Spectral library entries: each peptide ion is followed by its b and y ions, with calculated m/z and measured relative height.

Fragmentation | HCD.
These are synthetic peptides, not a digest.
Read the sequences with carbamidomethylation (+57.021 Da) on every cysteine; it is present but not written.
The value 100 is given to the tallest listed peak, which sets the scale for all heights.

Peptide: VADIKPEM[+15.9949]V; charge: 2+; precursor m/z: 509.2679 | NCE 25
118.09 5 y1
171.11 64 b2
265.12 6 y2
286.14 23 b3
399.22 7 b4
424.22 2 y7^2
450.73 16 b8^2
459.73 3 y8^2
491.22 23 y4
527.32 2 b5
619.31 24 y5
732.40 21 y6
753.41 5 b7
847.42 100 y7
900.45 12 b8
918.46 40 y8

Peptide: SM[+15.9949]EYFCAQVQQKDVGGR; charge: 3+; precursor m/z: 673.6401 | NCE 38
175.12 15 y1
232.14 8 y2
235.07 82 b2
289.16 30 y3
364.12 48 b3
388.23 100 y4
493.77 8 y9^2
503.26 47 y5
527.18 5 b4
557.80 4 y10^2
593.32 14 y11^2
631.35 35 y6
673.34 24 y12^2
746.87 16 y13^2
759.41 41 y7
828.40 5 y14^2
887.47 63 y8
892.92 1 y15^2
986.54 48 y9
1114.60 20 y10
1185.63 27 y11
1345.66 12 y12
1492.73 4 y13

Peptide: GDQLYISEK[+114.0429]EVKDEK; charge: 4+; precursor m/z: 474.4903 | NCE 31
147.11 10 y1
173.06 12 b2
276.16 25 y2
301.11 21 b3
309.68 3 y5^2
391.18 8 y3
402.54 2 y9^3
414.20 14 b4
440.23 2 y10^3
494.59 2 y11^3
495.27 13 y7^2
502.26 1 b12^3
519.28 7 y4
559.79 9 y8^2
574.78 10 b9^2
577.26 10 b5
603.30 100 y9^2
618.35 6 y5
659.85 32 y10^2
690.35 1 b6
741.38 12 y11^2
747.39 7 y6
797.92 2 y12^2
989.53 4 y7
1205.60 2 y9

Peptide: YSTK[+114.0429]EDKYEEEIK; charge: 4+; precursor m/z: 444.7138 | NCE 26
147.11 43 y1
251.10 46 b2
260.20 69 y2
297.65 15 b4^2
389.24 17 y3
405.70 19 y6^2
469.75 25 y7^2
475.57 15 y10^3
509.25 87 y11^3
518.28 45 y4
527.26 62 y8^2
538.26 100 y12^3
591.78 95 y9^2
647.32 43 y5
712.85 43 y10^2
763.37 10 y11^2
810.39 35 y6

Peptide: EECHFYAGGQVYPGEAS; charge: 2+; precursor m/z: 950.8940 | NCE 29
177.09 2 y2
460.20 100 y5
556.18 3 b4
590.23 7 b10^2
623.27 19 y6
639.76 3 b11^2
703.25 13 b5
866.31 12 b6
937.35 12 b7
994.37 3 b8
1051.39 3 b9
1179.45 18 b10
1278.52 24 b11
1441.58 27 b12

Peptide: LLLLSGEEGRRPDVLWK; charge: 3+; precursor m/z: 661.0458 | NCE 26
147.11 2 y1
227.18 9 b2
333.19 1 y2
340.26 3 b3
661.38 100 b12^2
718.90 2 b13^2
721.38 2 y12^2
764.90 8 y13^2
821.44 11 y14^2
824.97 3 b15^2
877.98 25 y15^2
918.01 4 b16^2
934.52 5 y16^2

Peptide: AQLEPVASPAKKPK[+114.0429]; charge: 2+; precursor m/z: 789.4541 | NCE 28
200.10 31 b2
261.16 8 y1
313.19 20 b3
358.21 27 y2
442.23 20 b4
568.84 57 y10^2
633.36 13 y11^2
689.91 13 y12^2
782.49 31 y6
869.52 17 y7
940.56 15 y8
1039.63 6 y9
1136.68 100 y10
1220.70 11 b12
1265.72 12 y11

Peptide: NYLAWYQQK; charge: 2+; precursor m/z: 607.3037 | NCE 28
147.11 9 y1
275.17 9 y2
278.11 53 b2
376.69 2 y5^2
391.20 64 b3
403.23 11 y3
462.23 12 b4
468.75 2 y7^2
566.29 41 y4
648.31 3 b5
752.37 56 y5
823.41 100 y6
936.49 75 y7
1099.56 2 y8

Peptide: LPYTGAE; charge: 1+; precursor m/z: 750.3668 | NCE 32
148.06 16 y1
211.14 93 b2
219.10 23 y2
276.12 10 y3
374.21 41 b3
377.17 45 y4
475.26 37 b4
532.28 16 b5
540.23 16 y5
603.31 23 b6
637.28 100 y6

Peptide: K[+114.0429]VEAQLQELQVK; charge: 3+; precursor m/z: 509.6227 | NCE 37
147.11 43 y1
236.13 4 b3^2
246.18 46 y2
271.65 3 b4^2
335.68 5 b5^2
342.21 39 b2
374.24 26 y3
471.26 69 b3
487.32 63 y4
542.29 68 b4
616.37 96 y5
670.35 100 b5
744.43 54 y6
783.44 13 b6
857.51 23 y7

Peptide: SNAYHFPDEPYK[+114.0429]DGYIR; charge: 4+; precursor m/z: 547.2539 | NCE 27
175.12 8 y1
202.08 32 b2
273.12 5 b3
288.20 8 y2
360.66 1 b6^2
375.86 8 y8^3
433.23 17 y6^2
451.27 7 y3
466.70 1 b8^2
489.57 3 y11^3
508.29 36 y4
514.76 9 y7^2
531.22 2 b9^2
563.29 100 y8^2
573.24 7 b5
579.75 3 b10^2
584.28 8 y13^3
623.31 61 y5
627.81 4 y9^2
638.63 7 y14^3
661.28 2 b11^2
662.31 39 y15^3
685.32 4 y10^2
700.33 9 y16^3
720.31 3 b6
733.85 26 y11^2
807.38 12 y12^2
865.45 17 y6
875.91 3 y13^2
932.39 2 b8
1028.52 6 y7
1061.43 6 b9
1125.57 4 y8

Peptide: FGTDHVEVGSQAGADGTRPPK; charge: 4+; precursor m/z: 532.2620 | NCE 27
147.11 4 y1
171.11 6 y3^2
205.10 11 b2
279.62 5 b5^2
300.16 3 y9^3
306.14 1 b3
328.20 13 y6^2
329.15 4 b6^2
341.22 11 y3
385.71 7 y7^2
393.67 13 b7^2
395.54 5 y12^3
414.55 2 y13^3
421.23 9 y8^2
443.21 4 b8^2
447.57 2 y14^3
449.74 44 y9^2
471.72 5 b9^2
485.26 57 y10^2
497.32 3 y4
515.24 10 b10^2
523.61 2 y16^3
549.29 13 y11^2
558.23 8 b5
569.29 8 y17^3
579.26 9 b11^2
592.80 14 y12^2
598.37 4 y5
607.63 5 y18^3
614.78 3 b12^2
621.32 40 y13^2
641.32 30 y19^3
643.29 2 b13^2
657.30 5 b6
660.32 87 y20^3
660.65 100 b20^3
670.85 18 y14^2
735.37 20 y15^2
770.42 22 y7
784.90 3 y16^2
786.34 19 b7
841.45 6 y8
885.41 10 b8
898.47 17 y9
942.43 8 b9
969.51 6 y10
1029.46 5 b10

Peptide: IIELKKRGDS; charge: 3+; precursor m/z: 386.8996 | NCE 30
106.05 3 y1
227.18 4 b2
345.70 10 y6^2
356.22 2 b3
402.24 37 y7^2
434.20 7 y4
466.76 44 y8^2
523.30 100 y9^2
562.29 24 y5
690.39 20 y6
803.47 18 y7
932.52 4 y8

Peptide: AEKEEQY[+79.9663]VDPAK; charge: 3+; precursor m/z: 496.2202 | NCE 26
147.11 11 y1
201.09 24 b2
218.15 4 y2
265.15 1 y5^2
294.14 1 b5^2
315.20 92 y3
358.17 4 b6^2
430.23 23 y4
450.70 5 y7^2
458.22 3 b4
479.68 16 b7^2
515.22 6 y8^2
529.22 1 b8^2
529.30 23 y5
586.73 8 b9^2
587.27 9 b5
643.79 100 y10^2
708.31 41 y11^2
715.33 10 b6
772.33 28 y6
900.39 2 y7
958.36 12 b7
1158.47 2 y9
1172.45 3 b9